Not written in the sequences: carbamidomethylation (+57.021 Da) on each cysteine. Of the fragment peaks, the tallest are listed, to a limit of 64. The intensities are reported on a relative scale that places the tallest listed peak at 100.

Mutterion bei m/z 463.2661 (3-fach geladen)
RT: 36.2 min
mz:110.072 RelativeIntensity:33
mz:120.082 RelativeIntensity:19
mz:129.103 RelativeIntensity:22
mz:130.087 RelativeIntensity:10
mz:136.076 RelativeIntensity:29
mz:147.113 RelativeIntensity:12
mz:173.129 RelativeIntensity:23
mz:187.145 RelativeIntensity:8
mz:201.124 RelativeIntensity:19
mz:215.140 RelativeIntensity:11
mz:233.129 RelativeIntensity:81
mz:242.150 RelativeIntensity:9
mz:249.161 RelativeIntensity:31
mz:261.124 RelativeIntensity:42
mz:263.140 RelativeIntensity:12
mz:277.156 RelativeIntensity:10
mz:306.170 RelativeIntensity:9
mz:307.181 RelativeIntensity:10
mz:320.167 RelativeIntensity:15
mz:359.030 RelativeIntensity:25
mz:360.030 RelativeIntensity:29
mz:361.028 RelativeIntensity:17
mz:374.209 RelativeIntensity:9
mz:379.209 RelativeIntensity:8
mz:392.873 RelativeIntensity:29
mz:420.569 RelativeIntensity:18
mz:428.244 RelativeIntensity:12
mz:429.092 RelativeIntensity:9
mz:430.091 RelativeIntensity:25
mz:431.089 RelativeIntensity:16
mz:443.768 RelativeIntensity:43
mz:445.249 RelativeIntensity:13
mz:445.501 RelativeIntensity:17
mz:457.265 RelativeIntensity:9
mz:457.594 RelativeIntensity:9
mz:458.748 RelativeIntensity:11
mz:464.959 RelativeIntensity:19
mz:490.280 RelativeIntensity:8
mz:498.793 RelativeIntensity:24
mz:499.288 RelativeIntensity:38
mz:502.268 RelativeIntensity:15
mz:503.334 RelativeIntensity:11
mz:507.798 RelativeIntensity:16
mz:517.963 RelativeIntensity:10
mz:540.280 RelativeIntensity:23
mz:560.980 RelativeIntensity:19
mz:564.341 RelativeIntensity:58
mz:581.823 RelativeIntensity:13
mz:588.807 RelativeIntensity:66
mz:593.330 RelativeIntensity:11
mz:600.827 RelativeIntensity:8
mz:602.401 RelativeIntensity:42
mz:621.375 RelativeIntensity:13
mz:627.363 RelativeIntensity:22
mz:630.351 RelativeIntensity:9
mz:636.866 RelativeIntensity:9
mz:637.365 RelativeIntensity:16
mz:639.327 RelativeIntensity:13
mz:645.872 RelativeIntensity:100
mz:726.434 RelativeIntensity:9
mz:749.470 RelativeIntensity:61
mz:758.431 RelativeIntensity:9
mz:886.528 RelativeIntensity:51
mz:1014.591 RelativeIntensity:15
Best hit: PYIQHFVRLSK
Assignment confidence: 0.99
Other contenders: n/a
Theoretical neutral mass: 1386.7772 Da | Precursor mass error: -0.5 ppm | Intensity explained: 64% | Cleavages seen: 8 of 10 | Species: Homo sapiens | Residues the ladder does not order: R8-S10
Peaks accounted for: [(110.072, "immonium H"), (120.082, "immonium F"), (129.103, "y1-H2O"), (130.087, "y1-NH3"), (136.076, "immonium Y"), (147.113, "y1"), (173.129, "int LS-CO"), (201.124, "int LS"), (233.129, "a2"), (242.150, "int IQ"), (249.161, "int YI-CO"), (261.124, "b2"), (277.156, "int YI"), (320.167, "b5²⁺"), (374.209, "b3"), (379.209, "int IQH"), (443.768, "y7²⁺"), (457.265, "prec-H2O³⁺"), (457.594, "prec-NH3³⁺"), (498.793, "y8-H2O²⁺"), (499.288, "y8-NH3²⁺"), (502.268, "b4"), (503.334, "y4"), (507.798, "y8²⁺"), (564.341, "y9²⁺"), (602.401, "y5"), (636.866, "y10-H2O²⁺"), (637.365, "y10-NH3²⁺"), (639.327, "b5"), (645.872, "y10²⁺"), (749.470, "y6"), (886.528, "y7"), (1014.591, "y8")]

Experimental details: Organism: Homo sapiens. Fragmentation type: HCD.